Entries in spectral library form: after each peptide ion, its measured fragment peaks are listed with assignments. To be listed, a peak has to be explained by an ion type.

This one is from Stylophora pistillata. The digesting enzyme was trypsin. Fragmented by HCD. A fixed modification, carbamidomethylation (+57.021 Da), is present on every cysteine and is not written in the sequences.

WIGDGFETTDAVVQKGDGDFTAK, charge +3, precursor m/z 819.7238
[
120.081  129 <F immonium>;
129.102  183 <y1-H2O>;
130.086  54 <y1-NH3>;
143.118  104 <internal IG-CO>;
147.113  121 <y1>;
159.092  304 <W immonium>;
171.113  117 <internal IG>;
201.123  43 <y2-NH3>;
218.150  130 <y2>;
272.176  999 <a2>;
300.171  144 <b2>;
319.198  58 <y3>;
466.267  121 <y4>;
638.314  134 <y6>;
668.349  66 <y13^2>;
776.390  82 <y15^2>;
810.361  228 <y8>;
826.911  138 <y16^2>;
882.428  67 <y17-H2O^2>;
891.431  122 <y17^2>;
938.459  133 <y9>;
964.975  51 <y18^2>;
993.473  205 <y19^2>;
1049.496  92 <y10-NH3>;
1066.517  120 <y10>;
1070.506  71 <y21-H2O^2>;
1079.501  438 <y21^2>;
1136.054  58 <y22^2>;
1165.583  185 <y11>;
1264.654  78 <y12>;
1335.699  79 <y13>;
1450.721  69 <y14>
]
Est. probability: 99%

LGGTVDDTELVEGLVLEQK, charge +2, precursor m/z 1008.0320
[
129.102  417 <y1-H2O>;
147.113  321 <y1>;
171.113  159 <b2>;
185.165  133 <internal LV-CO>;
198.087  130 <internal GGT-H2O>;
201.123  178 <internal TV>;
213.160  134 <internal LV>;
216.099  160 <internal GGT>;
228.134  201 <b3>;
257.161  188 <y2-H2O>;
258.143  353 <y2-NH3>;
275.171  322 <y2>;
301.187  137 <a4>;
311.169  432 <b4-H2O>;
315.165  212 <internal GGTV>;
329.182  346 <b4>;
386.202  445 <y3-H2O>;
404.212  298 <y3>;
410.240  304 <b5-H2O>;
517.297  811 <y4>;
543.280  125 <b6>;
616.366  476 <y5>;
729.448  137 <y6>;
786.475  623 <y7>;
888.398  194 <b9>;
897.503  181 <y8-H2O>;
915.513  999 <y8>;
951.488  198 <y18^2>;
983.477  158 <b10-H2O>;
999.519  167 <precursor-NH3^2>;
1001.487  128 <b10>;
1014.580  796 <y9>;
1100.556  140 <b11>;
1127.670  575 <y10>;
1256.713  453 <y11>;
1357.761  266 <y12>;
1472.791  275 <y13>;
1473.787  281 <y13 iso1>;
1587.807  686 <y14>;
1686.875  157 <y15>
]
Est. probability: 99%

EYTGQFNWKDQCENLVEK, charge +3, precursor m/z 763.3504
[
120.081  571 <F immonium>;
129.102  999 <y1-H2O>;
130.087  201 <y1-NH3>;
136.076  939 <Y immonium>;
147.113  580 <y1>;
159.092  202 <W immonium>;
258.146  200 <y2-H2O>;
265.118  720 <a2>;
276.157  175 <y2>;
287.136  221 <internal TGQ>;
293.114  169 <b2>;
375.222  159 <y3>;
376.149  213 <b3-H2O>;
631.810  224 <y10^2>;
724.847  151 <y11^2>;
781.869  184 <y12^2>;
855.401  428 <y13^2>;
891.421  195 <y7>;
910.927  157 <y14-NH3^2>;
939.438  151 <y15-NH3^2>;
947.944  397 <y15^2>;
998.464  419 <y16^2>;
1134.514  345 <y9>;
1262.605  174 <y10>
]
Est. probability: 99%

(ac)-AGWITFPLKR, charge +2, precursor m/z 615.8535
[
120.081  348 <F immonium>;
159.091  889 <W immonium>;
175.119  260 <y1>;
183.150  57 <internal PL-CO>;
187.145  58 <internal IT-CO>;
197.129  25 <internal IT-H2O>;
211.145  43 <internal PL>;
215.139  89 <internal IT>;
216.113  136 <internal GW-CO>;
242.186  20 <internal LK>;
244.108  283 <internal GW>;
303.214  19 <y2>;
329.160  380 <a3>;
339.239  23 <internal PLK>;
357.154  483 <b3>;
437.780  77 <y7^2>;
470.241  93 <b4>;
496.327  45 <y4-NH3>;
513.350  301 <y4>;
553.278  49 <b5-H2O>;
559.330  46 <y9^2>;
571.290  46 <b5>;
606.850  24 <precursor-H2O^2>;
660.420  288 <y5>;
744.446  23 <y6-NH3>;
761.466  999 <y6>;
874.550  672 <y7>;
1060.624  41 <y8>;
1117.650  19 <y9>
]
Est. probability: 99%

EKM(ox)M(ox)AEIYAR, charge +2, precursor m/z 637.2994
[
136.076  48 <Y immonium>;
175.119  292 <y1>;
240.134  959 <b2-H2O>;
246.155  191 <y2>;
258.143  114 <b2>;
341.179  54 <b3-CH4SO>;
387.168  50 <b3-H2O>;
405.178  59 <b3>;
409.218  459 <y3>;
476.732  128 <y8-CH4SO^2>;
508.729  154 <y8^2>;
522.305  367 <y4>;
540.780  230 <y9-CH4SO^2>;
572.780  214 <y9^2>;
605.301  918 <precursor-CH4SO^2>;
628.293  999 <precursor-H2O^2>;
651.344  521 <y5>;
722.382  623 <y6>;
805.417  559 <y7-CH4SO>;
847.359  40 <b7-H2O>;
869.414  399 <y7>;
952.454  752 <y8-CH4SO>;
1016.453  358 <y8>
]
Est. probability: 99%